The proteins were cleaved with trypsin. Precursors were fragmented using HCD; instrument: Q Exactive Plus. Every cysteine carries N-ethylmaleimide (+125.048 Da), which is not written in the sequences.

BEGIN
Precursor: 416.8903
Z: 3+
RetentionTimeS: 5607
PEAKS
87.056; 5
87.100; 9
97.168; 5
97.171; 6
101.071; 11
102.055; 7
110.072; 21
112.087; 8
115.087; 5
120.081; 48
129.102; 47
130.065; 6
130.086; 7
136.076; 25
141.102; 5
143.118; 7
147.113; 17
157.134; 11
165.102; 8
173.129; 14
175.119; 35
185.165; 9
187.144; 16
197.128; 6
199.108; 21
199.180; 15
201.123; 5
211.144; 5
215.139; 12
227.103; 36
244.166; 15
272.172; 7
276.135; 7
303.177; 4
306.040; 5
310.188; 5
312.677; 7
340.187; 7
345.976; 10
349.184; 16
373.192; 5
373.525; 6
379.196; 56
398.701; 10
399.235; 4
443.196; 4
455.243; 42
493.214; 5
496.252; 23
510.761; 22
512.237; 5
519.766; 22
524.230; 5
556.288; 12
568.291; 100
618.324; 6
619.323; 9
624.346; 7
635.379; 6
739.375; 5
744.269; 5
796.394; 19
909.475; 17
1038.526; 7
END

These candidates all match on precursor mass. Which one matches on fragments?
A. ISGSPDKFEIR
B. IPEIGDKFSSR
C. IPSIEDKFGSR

Answer: B
Number of matched b and y ions: 3 for A, 15 for B and 5 for C.

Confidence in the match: 99%
Peak annotations: immonium E (102.06), immonium R-NH3 (112.09), immonium F (120.08), y1 (175.12), internal PE-CO (199.11), b2 (211.14), internal PE (227.10), y5 2+ (312.68), b3 (340.19), y3 (349.18), y10 3+ (379.20), y7 2+ (398.70), y8 2+ (455.24), y4 (496.25), y9-H2O 2+ (510.76), internal PEIGD (512.24), y9 2+ (519.77), y10 2+ (568.29), y5 (624.35), y6 (739.38), y7 (796.39), y8 (909.48), y9 (1038.53)